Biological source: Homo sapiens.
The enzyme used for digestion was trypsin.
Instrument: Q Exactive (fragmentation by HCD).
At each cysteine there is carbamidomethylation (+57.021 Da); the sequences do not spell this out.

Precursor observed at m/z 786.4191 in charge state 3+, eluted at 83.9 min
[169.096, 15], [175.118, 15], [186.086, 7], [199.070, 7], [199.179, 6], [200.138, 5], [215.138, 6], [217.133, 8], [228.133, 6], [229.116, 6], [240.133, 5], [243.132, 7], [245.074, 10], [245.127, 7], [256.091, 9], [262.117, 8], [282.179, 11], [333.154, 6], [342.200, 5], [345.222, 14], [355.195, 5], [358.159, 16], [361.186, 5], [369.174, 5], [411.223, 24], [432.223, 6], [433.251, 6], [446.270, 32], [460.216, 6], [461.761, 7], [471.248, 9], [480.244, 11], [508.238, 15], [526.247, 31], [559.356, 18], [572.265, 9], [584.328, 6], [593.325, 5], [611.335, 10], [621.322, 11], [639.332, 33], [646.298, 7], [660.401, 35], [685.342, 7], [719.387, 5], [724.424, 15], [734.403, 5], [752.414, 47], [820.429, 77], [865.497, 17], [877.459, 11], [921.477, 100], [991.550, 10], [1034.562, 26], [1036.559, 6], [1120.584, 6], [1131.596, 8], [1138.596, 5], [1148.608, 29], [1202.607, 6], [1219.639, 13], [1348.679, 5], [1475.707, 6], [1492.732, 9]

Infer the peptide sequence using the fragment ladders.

Precursor m/z 786.4191, charge 3+, neutral mass 2356.235 Da.

Beginning at water plus a proton (19.018), read the y ions from the C-terminus:
y1 175.118: +156.100 = R
y3 345.222: +170.104 = maybe A + V, or G + L/I; order not shown
y4 446.270: +101.048 = T
y5 559.356: +113.086 = L/I
y6 660.401: +101.045 = T
y7 820.429: +160.028 = C(+57.02)
y8 921.477: +101.048 = T
y9 1034.562: +113.085 = L/I
y10 1148.608: +114.046 = N
y11 1219.639: +71.031 = A
y12 1348.679: +129.040 = E
y14 1492.732: +144.053 = maybe G + S; order not shown
From: last y ion; to: whole peptide (MH+); difference: 864.51 = an unassigned stretch

b ladder (N-terminus first), start = proton (1.007):
b2 169.096: +168.089 = maybe A + P; order not shown
b3 282.179: +113.083 = L/I
b4 411.223: +129.044 = E
b5 526.247: +115.024 = D
b6 639.332: +113.085 = L/I
b7 752.414: +113.082 = L/I
b8 865.497: +113.083 = L/I
b? 1138.596: +273.099 = maybe C(+57.02) + L/I, or S + W; order not shown

From these steps alone: [168.089]LEDLLL[144.053]EANLTCTLT[170.104]R. I and L are not distinguished.

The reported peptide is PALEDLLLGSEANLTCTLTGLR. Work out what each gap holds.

PA accounts for the 168.089 gap (calc. 168.090).
GS accounts for the 144.053 gap (calc. 144.053).
GL accounts for the 170.104 gap (calc. 170.106).
Whole peptide: calculated 2356.231 Da, measured 2356.235.

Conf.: near certain
Matched peaks:
175.118 y1
345.222 y3
446.270 y4
559.356 y5
660.401 y6
820.429 y7
921.477 y8
1034.562 y9
1148.608 y10
1219.639 y11
1348.679 y12
1492.732 y14
169.096 b2
282.179 b3
411.223 b4
526.247 b5
639.332 b6
752.414 b7
865.497 b8
1138.596 b11
1202.607 y11-NH3
1475.707 y14-NH3
508.238 b5-H2O
621.322 b6-H2O
734.403 b7-H2O
1120.584 b11-H2O
611.335 a6
724.424 a7
186.086 internal AN
200.138 internal NL-CO
215.138 internal LT
228.133 internal NL
229.116 internal DL
243.132 internal LE
245.074 internal ED
342.200 internal DLL
358.159 internal LED